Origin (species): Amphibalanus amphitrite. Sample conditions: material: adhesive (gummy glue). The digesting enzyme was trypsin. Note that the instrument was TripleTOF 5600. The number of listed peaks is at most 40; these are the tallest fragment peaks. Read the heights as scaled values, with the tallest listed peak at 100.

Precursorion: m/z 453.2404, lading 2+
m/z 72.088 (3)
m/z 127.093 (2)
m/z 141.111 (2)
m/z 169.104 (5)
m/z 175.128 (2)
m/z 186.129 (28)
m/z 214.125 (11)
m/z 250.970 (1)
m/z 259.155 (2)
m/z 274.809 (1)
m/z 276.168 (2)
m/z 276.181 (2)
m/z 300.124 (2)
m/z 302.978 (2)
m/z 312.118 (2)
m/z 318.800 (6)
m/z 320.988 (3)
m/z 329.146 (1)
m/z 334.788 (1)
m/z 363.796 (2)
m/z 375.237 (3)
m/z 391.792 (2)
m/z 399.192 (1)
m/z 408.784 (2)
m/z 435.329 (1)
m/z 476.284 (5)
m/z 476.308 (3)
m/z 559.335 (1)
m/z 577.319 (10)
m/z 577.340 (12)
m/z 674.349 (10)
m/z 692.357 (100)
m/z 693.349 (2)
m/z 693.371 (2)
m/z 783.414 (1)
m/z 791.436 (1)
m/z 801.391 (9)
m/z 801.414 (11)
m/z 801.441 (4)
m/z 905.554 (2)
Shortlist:
* NVDTTVTR	99%
Modified residues: none
Formula: C36H64N12O15
Calculated monoisotopic mass: 904.4614 Da
Precursor mass error: +5.3 ppm
Order taken from the database: T7-R8
What each peak is: a2 (186.129), b2 (214.125), y2 (276.168), b3-NH3 (312.118), b3 (329.146), y3 (375.237), y4 (476.284), y5-H2O (559.335), y5 (577.340), y6-H2O (674.349), y6 (692.357), y6 13C (693.349), y6 13C (693.371), y7 (791.436)